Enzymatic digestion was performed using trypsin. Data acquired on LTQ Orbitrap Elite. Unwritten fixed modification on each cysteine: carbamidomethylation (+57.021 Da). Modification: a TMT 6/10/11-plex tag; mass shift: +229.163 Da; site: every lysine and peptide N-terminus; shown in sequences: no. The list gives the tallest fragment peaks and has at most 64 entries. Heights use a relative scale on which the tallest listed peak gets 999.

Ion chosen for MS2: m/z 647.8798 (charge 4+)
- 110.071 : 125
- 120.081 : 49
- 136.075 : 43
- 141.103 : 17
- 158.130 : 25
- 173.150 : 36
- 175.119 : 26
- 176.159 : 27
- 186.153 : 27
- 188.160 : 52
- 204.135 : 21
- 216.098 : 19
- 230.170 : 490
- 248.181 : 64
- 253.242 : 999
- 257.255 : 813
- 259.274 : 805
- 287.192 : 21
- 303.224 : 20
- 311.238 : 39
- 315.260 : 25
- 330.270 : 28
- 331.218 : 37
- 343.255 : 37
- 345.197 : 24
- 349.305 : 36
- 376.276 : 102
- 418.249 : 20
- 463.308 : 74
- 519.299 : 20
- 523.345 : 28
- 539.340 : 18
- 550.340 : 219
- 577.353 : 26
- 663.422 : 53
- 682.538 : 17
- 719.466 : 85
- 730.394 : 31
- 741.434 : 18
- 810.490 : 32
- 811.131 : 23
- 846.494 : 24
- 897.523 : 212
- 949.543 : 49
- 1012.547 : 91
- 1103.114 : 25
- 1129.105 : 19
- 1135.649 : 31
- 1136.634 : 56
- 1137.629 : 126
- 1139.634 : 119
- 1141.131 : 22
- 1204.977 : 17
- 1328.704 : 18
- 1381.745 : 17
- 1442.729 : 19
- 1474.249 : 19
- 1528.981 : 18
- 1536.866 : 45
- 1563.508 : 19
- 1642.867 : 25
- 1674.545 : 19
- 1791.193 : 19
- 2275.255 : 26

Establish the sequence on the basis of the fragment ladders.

The 4+ precursor at m/z 647.8798 corresponds to a neutral mass of 2587.490 Da.

The y series goes from the C-terminus, and its starting value is water plus a proton (19.018):
y1 376.276: +357.258 = K(+229.16)
y2 463.308: +87.032 = S
y3 550.340: +87.032 = S
y4 663.422: +113.082 = L/I
y5 810.490: +147.068 = F
y6 897.523: +87.033 = S
y7 1012.547: +115.024 = D
Difference between MH+ and the last y ion: 1575.95 = an open gap

Beginning at a proton (1.007), read the b ions from the N-terminus:
b1 331.218: +330.211 = T with the terminal +229.16
b2 418.249: +87.031 = S
b3 519.299: +101.050 = T

Across the two ladders, b 519.299 to the complement of y 1012.547: 1057.66 = an open gap

The steps fix TST[gap 1057.66]DSFLSSK, where a mass stands for residues that they leave open. L stands for leucine or isoleucine, which have the same mass.

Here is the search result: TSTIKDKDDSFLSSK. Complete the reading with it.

Gap 1057.66 -> IK[TMT6plex]DK[TMT6plex]D (1057.654)
Total: 2587.488 Da calculated, 2587.490 Da from the precursor.

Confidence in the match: almost certain
What each peak is: 120.081 imm. F, 230.170 tag ion, 303.224 a1+, 331.218 b1+, 376.276 y1+, 418.249 b2+, 463.308 y2+, 519.299 b3+, 550.340 y3+, 663.422 y4+, 810.490 y5+, 846.494 b9++, 897.523 y6+, 1012.547 y7+